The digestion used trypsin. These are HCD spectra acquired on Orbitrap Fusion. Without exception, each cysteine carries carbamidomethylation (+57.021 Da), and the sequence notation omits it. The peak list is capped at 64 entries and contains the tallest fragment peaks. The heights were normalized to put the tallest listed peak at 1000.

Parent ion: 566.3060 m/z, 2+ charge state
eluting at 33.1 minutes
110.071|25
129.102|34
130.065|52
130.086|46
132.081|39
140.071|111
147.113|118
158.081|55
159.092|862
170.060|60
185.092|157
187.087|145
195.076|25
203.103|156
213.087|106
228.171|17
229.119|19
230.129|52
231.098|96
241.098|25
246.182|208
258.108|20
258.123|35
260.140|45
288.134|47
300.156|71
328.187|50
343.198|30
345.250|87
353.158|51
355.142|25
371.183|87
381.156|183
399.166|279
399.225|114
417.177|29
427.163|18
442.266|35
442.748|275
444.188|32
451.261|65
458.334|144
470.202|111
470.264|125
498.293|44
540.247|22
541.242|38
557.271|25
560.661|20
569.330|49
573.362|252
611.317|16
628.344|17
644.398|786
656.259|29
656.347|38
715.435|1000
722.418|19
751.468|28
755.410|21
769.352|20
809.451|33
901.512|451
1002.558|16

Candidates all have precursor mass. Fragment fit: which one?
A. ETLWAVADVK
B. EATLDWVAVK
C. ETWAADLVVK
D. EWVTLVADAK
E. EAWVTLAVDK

Selected: C, ETWAADLVVK.

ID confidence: 99%
Labelled peaks:
715.435,y7
159.092,imm. W
644.398,y6
901.512,y8
399.166,b3-H2O
442.748,y8-NH3²⁺
573.362,y5
246.182,y2
203.103,a2
458.334,y4
147.113,y1
399.225,int. ADLV
470.202,b4-H2O
213.087,b2-H2O
231.098,b2
345.250,y3
300.156,int. ADL
451.261,y8²⁺
230.129,int. WA-CO
328.187,int. DLV
288.134,int. TW
130.086,y1-NH3
260.140,int. TW-CO
541.242,b5-H2O
258.123,int. WA
129.102,y1-H2O
444.188,int. WAAD
417.177,b3
258.108,int. AAD
769.352,b7-H2O
229.119,int. DL
228.171,y2-H2O
1002.558,y9